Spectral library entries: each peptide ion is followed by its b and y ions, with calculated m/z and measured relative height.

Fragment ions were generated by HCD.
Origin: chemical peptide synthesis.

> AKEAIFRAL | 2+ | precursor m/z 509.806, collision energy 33
132.102, 9 y1
200.139, 199 b2
203.139, 7 y2
310.200, 3 y5++
329.182, 117 b3
359.240, 31 y3
400.219, 37 b4
408.740, 16 b7++
444.259, 8 b8++
474.287, 134 y8++
506.309, 176 y4
513.303, 15 b5
619.393, 189 y5
660.372, 7 b6
690.430, 512 y6
816.473, 5 b7
819.472, 999 y7
947.567, 11 y8

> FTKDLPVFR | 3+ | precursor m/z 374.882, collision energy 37
175.119, 999 y1
259.658, 50 y4++
322.187, 548 y2
401.229, 61 b7++
421.256, 464 y3
492.245, 173 b4
518.309, 290 y4
605.329, 57 b5
631.393, 56 y5
746.420, 65 y6

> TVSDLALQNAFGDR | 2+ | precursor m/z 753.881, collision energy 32
175.119, 276 y1
201.123, 638 b2
288.155, 119 b3
290.146, 35 y2
347.167, 220 y3
403.182, 230 b4
404.191, 36 y7++
460.733, 14 y8++
494.236, 242 y4
496.251, 12 y9++
516.266, 66 b5
565.273, 193 y5
587.304, 74 b6
653.823, 5 y12++
679.316, 519 y6
700.388, 22 b7
807.374, 709 y7
828.446, 6 b8
920.458, 959 y8
991.496, 999 y9
1013.526, 11 b10
1104.580, 271 y10
1219.607, 171 y11
1306.639, 789 y12

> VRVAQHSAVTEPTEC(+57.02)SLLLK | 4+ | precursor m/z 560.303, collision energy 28
147.113, 172 y1
260.197, 138 y2
346.204, 89 b6++
367.217, 51 y6++
373.281, 79 y3
389.720, 148 b7++
425.238, 246 b8++
431.739, 13 y7++
459.581, 59 b13+++
474.772, 272 b9++
486.365, 44 y4
502.595, 16 b14+++
525.296, 232 b10++
530.789, 320 y9++
573.397, 141 y5
589.817, 999 b11++
638.344, 54 b12++
661.679, 16 y18+++
688.868, 63 b13++
691.400, 64 b6
733.428, 450 y6
753.389, 44 b14++
778.432, 17 b7
833.404, 17 b15++
849.469, 35 b8
862.470, 368 y7
933.462, 18 b17++
948.537, 55 b9
963.518, 81 y8
1060.571, 52 y9
1178.628, 38 b11

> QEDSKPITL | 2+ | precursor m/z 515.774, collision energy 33
132.102, 540 y1
233.150, 999 y2
258.108, 124 b2
373.135, 42 b3
443.286, 395 y4
450.227, 143 b8++
571.381, 93 y5
658.413, 160 y6
773.440, 325 y7
798.399, 34 b7
902.483, 83 y8

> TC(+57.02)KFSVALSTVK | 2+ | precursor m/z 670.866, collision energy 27
147.113, 153 y1
246.181, 86 y2
262.086, 799 b2
347.229, 76 y3
390.181, 216 b3
434.261, 156 y4
454.239, 39 b8++
497.755, 12 b9++
537.249, 325 b4
540.327, 557 y10++
547.345, 95 y5
618.382, 250 y6
620.342, 302 y11++
624.281, 72 b5
717.451, 154 y7
723.349, 90 b6
794.387, 48 b7
804.483, 662 y8
907.471, 83 b8
951.551, 999 y9
994.503, 32 b9
1079.646, 497 y10
1095.550, 37 b10
1194.619, 31 b11

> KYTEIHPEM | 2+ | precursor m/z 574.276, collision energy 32
150.058, 72 y1
279.101, 76 y2
292.166, 117 b2
376.154, 999 y3
386.703, 64 b6++
435.229, 46 b7++
499.751, 148 b8++
513.213, 232 y4
522.256, 53 b4
626.297, 166 y5
635.340, 106 b5
772.399, 553 b6
856.387, 524 y7
1019.450, 389 y8

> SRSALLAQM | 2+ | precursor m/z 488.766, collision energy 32
150.058, 307 y1
244.140, 19 b2
258.150, 11 b5++
278.117, 88 y2
314.692, 35 b6++
331.172, 20 b3
349.154, 18 y3
350.211, 36 b7++
402.210, 63 b4
515.294, 576 b5
628.378, 999 b6
699.415, 747 b7
827.473, 254 b8

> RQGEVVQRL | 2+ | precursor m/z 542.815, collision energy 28
132.102, 114 y1
471.231, 363 b4
477.267, 999 b8++
570.299, 339 b5
614.398, 394 y5
669.368, 719 b6
797.426, 531 b7
800.462, 388 y7
928.521, 826 y8

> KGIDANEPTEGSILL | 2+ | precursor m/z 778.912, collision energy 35
132.102, 70 y1
245.186, 699 y2
299.208, 60 b3
364.682, 55 b7++
414.235, 155 b4
463.733, 54 b9++
485.272, 113 b5
528.254, 65 b10++
556.765, 140 b11++
599.315, 134 b6
600.281, 62 b12++
728.357, 999 b7
825.410, 60 b8
926.458, 344 b9
1055.500, 157 b10
1112.522, 141 b11
1199.554, 585 b12
1312.638, 199 b13

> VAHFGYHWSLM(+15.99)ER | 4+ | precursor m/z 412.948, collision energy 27
171.113, 180 b2
175.119, 412 y1
226.102, 57 y3++
304.162, 999 y2
308.172, 314 b3
406.696, 308 b7++
451.197, 923 y3
487.729, 229 y7++
493.559, 303 y11+++
499.735, 253 b8++
512.262, 80 b5
517.238, 591 y12+++
543.251, 734 b9++
564.281, 290 y4
597.772, 227 y9++
599.793, 72 b10++
651.313, 579 y5
671.306, 706 y10++
675.325, 108 b6
812.384, 224 b7
837.392, 357 y6